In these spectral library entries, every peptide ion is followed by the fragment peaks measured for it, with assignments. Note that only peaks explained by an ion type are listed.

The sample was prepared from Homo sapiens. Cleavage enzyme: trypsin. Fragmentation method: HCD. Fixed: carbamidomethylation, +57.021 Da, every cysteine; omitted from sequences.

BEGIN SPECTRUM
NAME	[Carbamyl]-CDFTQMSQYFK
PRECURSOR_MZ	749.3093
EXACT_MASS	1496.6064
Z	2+
idx|m/e|rel_int|Ion
1|120.081|29|immonium F
2|129.102|12|y1-H2O
3|130.086|15|y1-NH3
4|133.043|35|immonium C(cam)
5|136.076|10|immonium Y
6|147.113|38|y1
7|176.049|64|a1
8|204.044|100|b1
9|216.098|9|int(SQ)
10|230.113|3|int(TQ)
11|294.181|34|y2
12|319.070|85|b2
13|438.143|13|a3
14|457.243|28|y3
15|466.136|22|b3
16|549.174|13|b4-H2O
17|567.188|20|b4
18|568.276|7|y4-NH3
19|585.305|10|y4
20|672.332|51|y5
21|677.228|3|b5-H2O
22|803.375|47|y6
23|826.284|5|b6
24|913.413|3|y7-H2O
25|914.411|22|y7-NH3
26|931.431|35|y7
27|1032.481|68|y8
28|1179.556|20|y9
29|1277.537|4|y10-NH3
30|1294.583|46|y10
END SPECTRUM
Estimated confidence: confident

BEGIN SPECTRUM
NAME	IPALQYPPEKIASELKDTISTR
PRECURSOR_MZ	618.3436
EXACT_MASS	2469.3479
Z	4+
idx|m/e|rel_int|Ion
1|101.071|32|immonium Q
2|102.055|37|immonium E
3|136.075|92|immonium Y
4|175.119|40|y1
5|183.149|36|a2
6|211.144|26|b2
7|282.180|38|b3
8|313.186|22|int(ALQ)
9|363.198|21|y3
10|410.239|31|int(PALQ)
11|452.249|25|int(PPEK)
12|476.286|18|y4
13|573.304|35|int(PALQY)
14|577.329|50|y5
15|595.661|28|y16³⁺
16|610.825|15|y11²⁺
17|692.354|99|y6
18|731.414|16|y13²⁺
19|820.450|31|y7
20|844.464|41|y15²⁺
21|892.988|100|y16²⁺
22|933.527|18|y8
23|974.517|20|y17²⁺
24|1220.641|29|y11
END SPECTRUM
Estimated confidence: confident